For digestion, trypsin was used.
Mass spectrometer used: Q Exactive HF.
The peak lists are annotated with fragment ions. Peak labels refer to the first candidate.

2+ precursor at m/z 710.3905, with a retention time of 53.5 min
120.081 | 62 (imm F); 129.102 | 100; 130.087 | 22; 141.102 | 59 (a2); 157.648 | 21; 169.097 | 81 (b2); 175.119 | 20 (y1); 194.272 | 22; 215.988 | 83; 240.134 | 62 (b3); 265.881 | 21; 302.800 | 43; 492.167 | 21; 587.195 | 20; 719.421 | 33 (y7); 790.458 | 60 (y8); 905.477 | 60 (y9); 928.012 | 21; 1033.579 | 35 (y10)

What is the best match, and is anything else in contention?
  APAFKDAGVAFVAR (prob. 99%)

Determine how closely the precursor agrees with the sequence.
The m/z calculates to 710.3908, so the error is -0.4 ppm.

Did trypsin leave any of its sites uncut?
The missed-cleavage count is 1, with no cut after K5.

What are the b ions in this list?
b2 and b3.

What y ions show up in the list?
y1, y7, y8, y9 and y10.